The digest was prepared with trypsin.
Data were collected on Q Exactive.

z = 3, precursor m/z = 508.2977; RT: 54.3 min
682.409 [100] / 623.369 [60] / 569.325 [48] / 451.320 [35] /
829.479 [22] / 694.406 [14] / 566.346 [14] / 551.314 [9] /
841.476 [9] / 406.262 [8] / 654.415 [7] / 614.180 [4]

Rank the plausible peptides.
* [TMTpro]-TYIFAGDK[TMTpro] (confident)

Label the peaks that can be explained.
b1: 406.262
y1: 451.320
b2-H2O: 551.314
y2: 566.346
b2: 569.325
y3: 623.369
a3: 654.415
b3: 682.409
y4: 694.406
b4: 829.479
y5: 841.476

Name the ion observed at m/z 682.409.
The ion b3 gives the peak at m/z 682.409; it corresponds to the first 3 residues (TYI), charge 1+.

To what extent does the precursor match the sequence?
The theoretical value, m/z 508.2969, yields a relative error of +1.6 ppm.

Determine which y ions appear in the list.
y1, y2, y3, y4 and y5.

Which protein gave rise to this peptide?
72 kDa type IV collagenase (MMP2, P08253), residues 580 to 587.